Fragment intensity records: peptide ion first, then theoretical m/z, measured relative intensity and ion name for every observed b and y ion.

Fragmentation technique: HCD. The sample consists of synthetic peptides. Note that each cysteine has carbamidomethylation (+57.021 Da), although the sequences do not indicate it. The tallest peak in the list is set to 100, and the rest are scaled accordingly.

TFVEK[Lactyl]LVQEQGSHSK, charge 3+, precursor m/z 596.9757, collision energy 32
[147.1128, 17] = y1|[186.1055, 1] = y3 2+|[234.1448, 20] = y2|[249.1234, 100] = b2|
[322.1616, 2] = y6 2+|[339.1789, 11] = b5 2+|[348.1918, 15] = b3|[371.2037, 8] = y3|
[450.7121, 4] = y8 2+|[458.2358, 13] = y4|[477.2344, 8] = b4|[500.2463, 12] = y9 2+|
[515.2573, 33] = y5|[556.7884, 11] = y10 2+|[573.8057, 1] = b9 2+|[643.3158, 17] = y6|
[656.8464, 14] = y11 2+|[677.3505, 19] = b5|[721.3677, 15] = y12 2+|[770.9019, 29] = y13 2+|
[772.3584, 60] = y7|[778.3912, 4] = b13 2+|[790.4345, 20] = b6|[844.4361, 9] = y14 2+|
[889.5029, 3] = b7|[900.4170, 41] = y8|[999.4854, 30] = y9|[1017.5615, 1] = b8|
[1112.5695, 29] = y10|[1146.6041, 1] = b9|[1312.6855, 7] = y11|[1441.7281, 1] = y12|
[1540.7965, 1] = y13

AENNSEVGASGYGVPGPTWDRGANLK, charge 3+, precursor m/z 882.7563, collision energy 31
[147.1128, 8] = y1|[201.0870, 22] = b2|[260.1969, 2] = y2|[315.1299, 7] = b3|
[329.7034, 1] = y6 2+|[374.2398, 3] = y3|[429.1729, 5] = b4|[445.2769, 1] = y4|
[502.2984, 2] = y5|[516.2049, 10] = b5|[530.7803, 2] = y9 2+|[579.3067, 8] = y10 2+|
[607.8174, 4] = y11 2+|[645.2474, 9] = b6|[656.3439, 100] = y12 2+|[658.3995, 14] = y6|
[705.8781, 3] = y13 2+|[734.3888, 3] = y14 2+|[744.3159, 6] = b7|[773.4265, 7] = y7|
[844.4312, 10] = y16 2+|[887.9472, 21] = y17 2+|[923.4658, 7] = y18 2+|[951.9765, 25] = y19 2+|
[959.4065, 2] = b10|[959.5057, 3] = y8|[1001.5107, 27] = y20 2+|[1016.4279, 2] = b11|
[1066.0320, 9] = y21 2+|[1109.5480, 4] = y22 2+|[1157.6062, 7] = y10|[1166.5695, 4] = y23 2+|
[1214.6277, 5] = y11|[1223.5909, 11] = y24 2+|[1236.5127, 1] = b13|[1250.5780, 1] = b25 2+|
[1311.6804, 77] = y12|[1335.5812, 1] = b14|[1467.7703, 1] = y14

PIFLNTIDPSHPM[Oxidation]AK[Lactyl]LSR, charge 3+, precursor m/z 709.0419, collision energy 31
[175.1190, 33] = y1|[211.1441, 100] = b2|[358.2125, 65] = b3|[375.2350, 6] = y3|
[445.7419, 5] = y7 2+|[471.2966, 14] = b4|[514.2713, 16] = y8 2+|[557.7873, 4] = y9 2+|
[585.3395, 13] = b5|[606.3137, 83] = y10 2+|[618.3246, 3] = b11 2+|[663.8271, 9] = y11 2+|
[666.8510, 2] = b12 2+|[686.3872, 13] = b6|[720.3692, 20] = y12 2+|[740.3687, 3] = b13 2+|
[770.8931, 17] = y13 2+|[827.9145, 38] = y14 2+|[884.4565, 18] = y15 2+|[890.4764, 56] = y7|
[914.4982, 29] = b8|[957.9907, 30] = y16 2+|[1014.5328, 7] = y17 2+|[1027.5353, 12] = y8|
[1098.5830, 2] = b10|[1114.5674, 1] = y9|[1211.6201, 29] = y10|[1326.6471, 10] = y11

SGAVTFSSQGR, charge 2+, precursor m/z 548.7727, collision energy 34
[145.0608, 17] = b2|[175.1190, 17] = y1|[216.0979, 57] = b3|[232.1404, 3] = y2|
[315.1663, 6] = b4|[360.1990, 3] = y3|[416.2140, 3] = b5|[447.2310, 10] = y4|
[534.2631, 33] = y5|[681.3315, 47] = y6|[782.3792, 100] = y7|[865.4050, 2] = b9|
[881.4476, 18] = y8|[922.4265, 16] = b10|[952.4847, 2] = y9

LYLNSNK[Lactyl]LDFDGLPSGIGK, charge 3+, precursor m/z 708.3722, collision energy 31
[147.1128, 19] = y1|[159.1128, 6] = y3 2+|[204.1343, 14] = y2|[277.1547, 11] = b2|
[279.6659, 15] = y6 2+|[317.2183, 5] = y3|[374.2398, 15] = y4|[390.2387, 5] = b3|
[453.2400, 3] = b7 2+|[461.2718, 22] = y5|[495.7664, 3] = y10 2+|[504.2816, 5] = b4|
[558.3246, 100] = y6|[591.3137, 5] = b5|[609.8219, 4] = y12 2+|[671.4086, 12] = y7|
[705.3566, 2] = b6|[728.4301, 5] = y8|[766.9014, 9] = y14 2+|[843.4570, 26] = y9|
[905.4727, 12] = b7|[990.5255, 17] = y10|[1018.5568, 4] = b8|[1105.5524, 7] = y11|
[1133.5837, 9] = b9|[1218.6365, 2] = y12

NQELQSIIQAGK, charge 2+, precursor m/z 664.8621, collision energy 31
[147.1128, 19] = y1|[204.1343, 30] = y2|[243.1088, 100] = b2|[275.1714, 33] = y3|
[315.2027, 1] = y6 2+|[372.1514, 76] = b3|[403.2299, 66] = y4|[422.7480, 1] = y8 2+|
[485.2354, 16] = b4|[516.3140, 43] = y5|[613.2940, 3] = b5|[629.3981, 13] = y6|
[700.3260, 4] = b6|[716.4301, 43] = y7|[813.4101, 5] = b7|[844.4887, 36] = y8|
[926.4942, 3] = b8|[957.5728, 52] = y9|[1054.5527, 1] = b9|[1086.6154, 39] = y10|
[1125.5898, 3] = b10

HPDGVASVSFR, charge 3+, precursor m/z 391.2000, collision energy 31
[118.0631, 1] = b2 2+|[175.1190, 38] = y1|[205.1133, 2] = y3 2+|[235.1190, 38] = b2|
[254.6475, 1] = y4 2+|[322.1874, 15] = y2|[332.6561, 1] = b7 2+|[350.1459, 7] = b3|
[382.1903, 14] = b8 2+|[407.1674, 22] = b4|[409.2194, 100] = y3|[499.2405, 2] = b10 2+|
[506.2358, 33] = b5|[508.2878, 32] = y4|[517.7669, 1] = y10 2+|[577.2729, 19] = b6|
[595.3198, 44] = y5|[664.3049, 12] = b7|[666.3569, 10] = y6|[763.3734, 1] = b8

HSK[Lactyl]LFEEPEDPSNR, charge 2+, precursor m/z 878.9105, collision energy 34
[175.1190, 8] = y1|[225.0982, 19] = b2|[289.1619, 1] = y2|[376.1939, 1] = y3|
[425.2143, 12] = b3|[473.2467, 100] = y4|[538.2984, 11] = b4|[588.2736, 5] = y5|
[666.8069, 1] = y11 2+|[685.3668, 5] = b5|[717.3162, 1] = y6|[814.3690, 17] = y7|
[943.4520, 11] = b7|[1072.4541, 9] = y9|[1169.5474, 1] = b9|[1219.5226, 18] = y10|
[1284.5742, 8] = b10|[1332.6067, 11] = y11|[1532.7228, 10] = y12|[1619.7548, 9] = y13

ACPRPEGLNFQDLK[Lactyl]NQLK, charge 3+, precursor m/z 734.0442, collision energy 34
[147.1128, 38] = y1|[260.1969, 23] = y2|[351.7109, 3] = y5 2+|[388.2554, 11] = y3|
[408.2529, 5] = y6 2+|[485.2289, 4] = b4|[502.2984, 59] = y4|[702.4145, 67] = y5|
[711.3243, 5] = b6|[768.3458, 15] = b7|[815.4985, 46] = y6|[881.4298, 3] = b8|
[906.9385, 4] = b15 2+|[930.5255, 100] = y7|[985.0287, 52] = y16 2+|[1058.5841, 38] = y8|
[1205.6525, 16] = y9|[1319.6954, 4] = y10

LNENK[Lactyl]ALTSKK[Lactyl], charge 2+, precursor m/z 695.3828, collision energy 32
[219.1339, 100] = y1|[228.1343, 20] = b2|[347.2289, 4] = y2|[357.1768, 22] = b3|
[360.2185, 1] = y6 2+|[434.2609, 8] = y3|[471.2198, 6] = b4|[535.3086, 18] = y4|
[581.8193, 9] = y9 2+|[648.3926, 9] = y5|[671.3359, 7] = b5|[719.4298, 26] = y6|
[742.3730, 2] = b6|[919.5459, 8] = y7|[1033.5887, 6] = y8|[1162.6313, 16] = y9|
[1171.6317, 2] = b10|[1276.6743, 4] = y10

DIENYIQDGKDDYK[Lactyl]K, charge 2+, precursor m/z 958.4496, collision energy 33
[147.1128, 40] = y1|[229.1183, 93] = b2|[347.2289, 67] = y2|[358.1609, 44] = b3|
[472.2038, 53] = b4|[510.2922, 58] = y3|[584.7776, 8] = y9 2+|[625.3192, 34] = y4|
[635.2672, 100] = b5|[641.3197, 25] = y10 2+|[722.8514, 14] = y11 2+|[740.3461, 35] = y5|
[844.3941, 14] = y13 2+|[868.4411, 12] = y6|[925.4625, 82] = y7|[1040.4895, 88] = y8|
[1168.5481, 70] = y9|[1281.6321, 86] = y10|[1406.6071, 17] = b12|[1444.6954, 44] = y11|
[1558.7384, 20] = y12

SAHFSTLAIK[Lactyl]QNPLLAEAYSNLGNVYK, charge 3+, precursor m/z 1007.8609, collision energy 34
[147.1128, 57] = y1|[159.0764, 12] = b2|[296.1353, 27] = b3|[310.1761, 27] = y2|
[316.1454, 13] = b6 2+|[409.2445, 14] = y3|[523.2875, 22] = y4|[530.2358, 7] = b5|
[580.3090, 51] = y5|[631.2834, 12] = b6|[685.8568, 13] = b12 2+|[693.3930, 21] = y6|
[734.3832, 16] = b13 2+|[744.3675, 36] = b7|[807.4359, 25] = y7|[815.4046, 97] = b8|
[894.4680, 59] = y8|[928.4887, 100] = b9|[1057.5312, 67] = y9|[1104.0890, 15] = y19 2+|
[1128.5684, 90] = y10|[1256.6633, 25] = b11|[1257.6110, 57] = y11|[1328.6481, 94] = y12|
[1370.7063, 51] = b12|[1441.7322, 41] = y13|[1554.8163, 11] = y14|[1651.8690, 21] = y15

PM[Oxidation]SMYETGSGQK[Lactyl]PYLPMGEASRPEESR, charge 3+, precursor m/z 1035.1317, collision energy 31
[175.1190, 19] = y1|[245.0954, 55] = b2|[262.1510, 40] = y2|[332.1275, 12] = b3|
[391.1936, 16] = y3|[463.1680, 10] = b4|[530.7545, 4] = y9 2+|[617.2889, 3] = y5|
[626.2313, 5] = b5|[673.3119, 100] = y12 2+|[729.8539, 3] = y13 2+|[755.2739, 14] = b6|
[856.3215, 7] = b7|[859.9120, 53] = y15 2+|[860.4221, 57] = y7|[959.9700, 23] = y16 2+|
[1052.5100, 21] = y18 2+|[1096.0260, 15] = y19 2+|[1124.5367, 24] = y20 2+|[1175.0607, 45] = y21 2+|
[1239.5819, 60] = y22 2+|[1321.1135, 18] = y23 2+|[1345.6165, 1] = y12|[1357.1007, 2] = b24 2+|
[1421.6221, 9] = b25 2+|[1430.1498, 55] = y25 2+|[1458.7006, 5] = y13|[1503.6675, 7] = y26 2+|
[1718.8167, 1] = y15|[1758.7714, 3] = b15|[1986.8646, 3] = b17